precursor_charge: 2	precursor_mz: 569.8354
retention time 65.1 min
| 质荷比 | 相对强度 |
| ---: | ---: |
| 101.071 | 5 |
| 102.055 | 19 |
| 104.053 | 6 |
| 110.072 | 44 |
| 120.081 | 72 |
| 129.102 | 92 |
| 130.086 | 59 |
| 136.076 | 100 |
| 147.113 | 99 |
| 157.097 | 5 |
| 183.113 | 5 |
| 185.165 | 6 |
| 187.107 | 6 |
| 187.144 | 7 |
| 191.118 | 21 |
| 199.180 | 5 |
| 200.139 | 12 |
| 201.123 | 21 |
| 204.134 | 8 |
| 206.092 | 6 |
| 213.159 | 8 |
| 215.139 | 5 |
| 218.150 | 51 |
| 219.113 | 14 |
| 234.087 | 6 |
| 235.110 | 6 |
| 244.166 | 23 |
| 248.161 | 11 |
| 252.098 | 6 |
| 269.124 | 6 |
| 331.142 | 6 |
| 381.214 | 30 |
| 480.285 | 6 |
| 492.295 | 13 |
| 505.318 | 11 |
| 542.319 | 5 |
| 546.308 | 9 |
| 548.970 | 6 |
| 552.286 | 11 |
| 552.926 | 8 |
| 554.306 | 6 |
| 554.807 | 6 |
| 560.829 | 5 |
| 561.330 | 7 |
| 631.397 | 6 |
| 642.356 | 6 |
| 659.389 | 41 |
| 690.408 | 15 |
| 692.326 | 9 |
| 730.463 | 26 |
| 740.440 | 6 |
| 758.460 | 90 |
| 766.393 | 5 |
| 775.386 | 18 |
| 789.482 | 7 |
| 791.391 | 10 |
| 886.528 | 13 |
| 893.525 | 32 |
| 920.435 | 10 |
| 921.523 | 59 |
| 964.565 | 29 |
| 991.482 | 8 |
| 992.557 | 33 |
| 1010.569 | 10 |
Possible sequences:
- ERLFLVYAK - 0.99
Calculated mass: 1137.6546 Da
Error: +1.4 ppm
Matched intensity: 73%
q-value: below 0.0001
Observed mass: 1137.656 Da
Order not fixed by the main ion series: R2-L3
Ion assignments: {"102.055": "a(1)", "120.081": "imm(F)", "129.102": "y(1)-H2O", "130.086": "y(1)-NH3", "136.076": "imm(Y)", "147.113": "y(1)", "185.165": "internal-LV-CO", "200.139": "y(2)-H2O", "201.123": "y(2)-NH3", "213.159": "internal-LV", "218.150": "y(2)", "235.110": "internal-YA", "269.124": "b(2)-NH3", "381.214": "y(3)", "480.285": "y(4)", "505.318": "y(8)++", "546.308": "b(4)", "560.829": "precursor-H2O++", "561.330": "precursor-NH3++", "631.397": "a(5)", "642.356": "b(5)-NH3", "659.389": "b(5)", "730.463": "a(6)", "740.440": "y(6)", "758.460": "b(6)", "893.525": "a(7)", "921.523": "b(7)", "964.565": "a(8)", "992.557": "b(8)"}

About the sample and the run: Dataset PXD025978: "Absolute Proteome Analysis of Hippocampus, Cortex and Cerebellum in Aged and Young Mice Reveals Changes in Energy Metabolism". The sample was prepared from Mus musculus. Enzyme: trypsin. How were the spectra acquired? On Q Exactive HF, using HCD.